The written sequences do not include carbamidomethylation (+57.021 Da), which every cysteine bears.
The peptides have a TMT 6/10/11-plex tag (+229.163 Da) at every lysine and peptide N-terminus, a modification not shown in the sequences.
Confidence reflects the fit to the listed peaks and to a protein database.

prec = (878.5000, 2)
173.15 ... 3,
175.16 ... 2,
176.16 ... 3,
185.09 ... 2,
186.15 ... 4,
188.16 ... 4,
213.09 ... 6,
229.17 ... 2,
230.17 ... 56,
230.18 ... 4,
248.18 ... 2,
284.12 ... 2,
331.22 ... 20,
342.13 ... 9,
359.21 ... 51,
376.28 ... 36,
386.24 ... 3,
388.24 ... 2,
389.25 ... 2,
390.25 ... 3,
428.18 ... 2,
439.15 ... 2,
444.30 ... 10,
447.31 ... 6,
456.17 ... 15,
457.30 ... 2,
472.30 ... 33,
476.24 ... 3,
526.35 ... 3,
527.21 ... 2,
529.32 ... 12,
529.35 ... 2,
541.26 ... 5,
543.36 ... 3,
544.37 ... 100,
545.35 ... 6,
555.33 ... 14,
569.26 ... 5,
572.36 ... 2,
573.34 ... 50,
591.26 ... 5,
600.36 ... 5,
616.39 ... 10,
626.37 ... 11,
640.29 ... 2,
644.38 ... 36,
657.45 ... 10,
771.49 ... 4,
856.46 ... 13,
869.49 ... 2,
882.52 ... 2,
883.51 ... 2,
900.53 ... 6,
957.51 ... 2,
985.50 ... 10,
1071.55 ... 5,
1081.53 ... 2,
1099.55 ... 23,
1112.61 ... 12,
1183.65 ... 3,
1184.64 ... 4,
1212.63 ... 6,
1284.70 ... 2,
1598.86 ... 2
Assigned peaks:
376.28 → y1 +K
447.31 → y2 +A
544.37 → y3 +P
657.45 → y4 +I
771.49 → y5 +N
900.53 → y6 +E
1112.61 → y8 +PD
1183.65 → y9 +A
1284.70 → y10 +T
359.21 → b1 +E
472.30 → b2 +L
573.34 → b3 +T
644.38 → b4 +A
856.46 → b6 +PD
985.50 → b7 +E
1099.55 → b8 +N
1212.63 → b9 +I
526.35 → y3-H2O
882.52 → y6-H2O
883.51 → y6-NH3
555.33 → b3-H2O
626.37 → b4-H2O
1081.53 → b8-H2O
331.22 → a1
444.30 → a2
545.35 → a3
616.39 → a4
957.51 → a7
1071.55 → a8
1184.64 → a9
869.49 → precursor-H2O++
185.09 → internal PD-CO
213.09 → internal PD
284.12 → internal APD
342.13 → internal PDE
456.17 → internal PDEN
569.26 → internal PDENI
230.17 → whole tag
Likeliest peptide: ELTAPDENIPAK (prob. 99%)
Calculated monoisotopic mass: 1754.9820 Da
Precursor error: +2.0 ppm
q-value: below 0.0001
Protein match: DNA topoisomerase 1 (TOP1, P11387)
Location: 604-615
Taxon: Homo sapiens
Residues whose order the peaks leave open: P5-D6

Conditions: Sample origin: Homo sapiens. Conditions of this sample: run type: fraction series; material: cells; fraction: 3. Proteins were cut into peptides with trypsin. Mass spectrometer Q Exactive HF, fragmentation HCD.